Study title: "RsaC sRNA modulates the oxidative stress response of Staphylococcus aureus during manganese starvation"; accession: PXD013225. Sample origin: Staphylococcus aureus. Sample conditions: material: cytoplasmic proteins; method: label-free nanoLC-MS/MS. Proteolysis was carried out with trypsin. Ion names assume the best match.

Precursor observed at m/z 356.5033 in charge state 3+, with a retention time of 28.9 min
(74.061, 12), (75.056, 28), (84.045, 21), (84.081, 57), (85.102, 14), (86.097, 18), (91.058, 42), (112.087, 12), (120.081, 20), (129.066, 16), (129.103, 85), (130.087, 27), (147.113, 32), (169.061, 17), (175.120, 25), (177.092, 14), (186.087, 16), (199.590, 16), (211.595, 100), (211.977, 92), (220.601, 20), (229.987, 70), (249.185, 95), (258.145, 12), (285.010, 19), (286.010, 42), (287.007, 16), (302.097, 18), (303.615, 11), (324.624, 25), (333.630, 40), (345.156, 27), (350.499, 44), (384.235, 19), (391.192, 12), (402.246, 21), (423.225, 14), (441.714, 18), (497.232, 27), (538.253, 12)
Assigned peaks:
y1 2+	74.061
E-H2O immonium	84.045
K-NH3 immonium	84.081
F immonium	120.081
y1-H2O	129.103
y1-NH3	130.087
y1	147.113
b2-NH3	169.061
b2	186.087
y2-H2O	258.145
prec-H2O 3+	350.499
y6 2+	391.192
y3	423.225
y7 2+	441.714
y8-NH3 2+	497.232
y4	538.253
Assignment: GQTDKDFEK (0.90)
PTMs: none
Molecular formula: C45H70N12O18
Calculated mass: 1066.4931 Da
Precursor error: -4.7 ppm
Cleavages seen: 5 of 8
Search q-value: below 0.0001
From protein: Foldase protein PrsA (prsA, P60747)
Location: 210-218